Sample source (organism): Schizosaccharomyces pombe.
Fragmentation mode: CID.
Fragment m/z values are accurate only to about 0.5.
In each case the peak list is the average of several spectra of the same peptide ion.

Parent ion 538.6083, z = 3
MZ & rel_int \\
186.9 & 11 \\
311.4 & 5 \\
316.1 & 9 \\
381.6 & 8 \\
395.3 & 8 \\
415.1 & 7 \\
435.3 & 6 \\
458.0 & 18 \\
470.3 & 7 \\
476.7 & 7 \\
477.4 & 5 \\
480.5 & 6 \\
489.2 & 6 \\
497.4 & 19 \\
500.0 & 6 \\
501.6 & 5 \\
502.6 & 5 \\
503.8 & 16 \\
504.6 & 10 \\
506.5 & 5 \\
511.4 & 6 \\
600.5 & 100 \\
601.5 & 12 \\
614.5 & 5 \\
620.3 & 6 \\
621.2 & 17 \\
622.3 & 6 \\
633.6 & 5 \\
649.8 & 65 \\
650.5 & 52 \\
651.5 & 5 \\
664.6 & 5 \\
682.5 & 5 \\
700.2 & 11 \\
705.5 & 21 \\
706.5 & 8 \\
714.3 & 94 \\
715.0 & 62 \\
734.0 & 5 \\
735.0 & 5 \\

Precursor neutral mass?
Applying (m/z − 1.00728) × 3 yields 1612.803 Da.

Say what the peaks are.
435.3  y(3) +IM[Oxidation]R
621.2  y(4) +W
458.0  y(7)++ +PPV
600.5  y(9)++ +ER
649.8  y(10)++ +V
714.3  y(11)++ +E
186.9  b(2) +GE
316.1  b(3) +E
415.1  b(4) +V
700.2  b(6) +ER
497.4  b(9)++ +PPV
705.5  y(11)-H2O++
622.3  y(4) isotope

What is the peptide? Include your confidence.
GEEVERPPVWIM[Oxidation]R (very high)

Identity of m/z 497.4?
Peak at m/z 497.4, assigned b(9)++: the first 9 residues (GEEVERPPV), charge 2+.

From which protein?
Uroporphyrinogen decarboxylase (hem12, Q9USJ5), residues 16 to 28.